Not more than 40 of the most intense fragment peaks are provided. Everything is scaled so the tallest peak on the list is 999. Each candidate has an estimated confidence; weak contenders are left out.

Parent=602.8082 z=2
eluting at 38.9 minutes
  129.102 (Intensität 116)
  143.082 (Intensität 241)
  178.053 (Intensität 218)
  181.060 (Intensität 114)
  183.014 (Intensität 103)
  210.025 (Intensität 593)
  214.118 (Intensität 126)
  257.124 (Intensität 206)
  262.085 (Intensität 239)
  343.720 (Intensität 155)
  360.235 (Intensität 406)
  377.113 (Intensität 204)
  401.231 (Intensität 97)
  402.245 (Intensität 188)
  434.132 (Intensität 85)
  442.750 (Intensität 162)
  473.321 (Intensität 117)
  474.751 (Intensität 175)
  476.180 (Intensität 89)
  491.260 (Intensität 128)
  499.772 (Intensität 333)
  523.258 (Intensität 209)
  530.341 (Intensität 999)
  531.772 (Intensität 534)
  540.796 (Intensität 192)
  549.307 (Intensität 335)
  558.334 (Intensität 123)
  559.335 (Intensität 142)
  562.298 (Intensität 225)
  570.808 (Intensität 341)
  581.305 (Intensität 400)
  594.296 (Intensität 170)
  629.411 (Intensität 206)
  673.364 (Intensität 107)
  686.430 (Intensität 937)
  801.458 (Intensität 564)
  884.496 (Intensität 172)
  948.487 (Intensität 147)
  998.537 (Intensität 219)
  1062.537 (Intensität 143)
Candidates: {"[+43.0058]-VNM[+15.9949]DGVGIGRK": "85%"}
Modifications: carbamylation on the N-terminus and oxidation on M3; Molecular formula: C48H85N17O17S; Precursor mass error: -1.0 ppm; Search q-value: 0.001; Observed mass: 1203.602 Da
Identified fragments:
ion	m/z
y5	530.341
y7	686.430
y8	801.458
y10(2+)	531.772
y3	360.235
prec-64(2+)	570.808
y10-64(2+)	499.772
b1	143.082
NM[+15.9949] internal	262.085
y10-64	998.537
y10-17(2+)	523.258
y6	629.411
b2	257.124
NM[+15.9949]D internal	377.113
y9(2+)	474.751
y9-64	884.496
prec-17(2+)	594.296
y9-64(2+)	442.750
y7(2+)	343.720
y9	948.487
y10	1062.537
GVG internal	214.118
y4	473.321
y1-18	129.102
y8(2+)	401.231
NM[+15.9949]DG internal	434.132

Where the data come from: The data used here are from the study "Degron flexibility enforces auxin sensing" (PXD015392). Sampled organism(s): Arabidopsis thaliana. The protease here was trypsin. Acquisition instrument: Q Exactive Plus.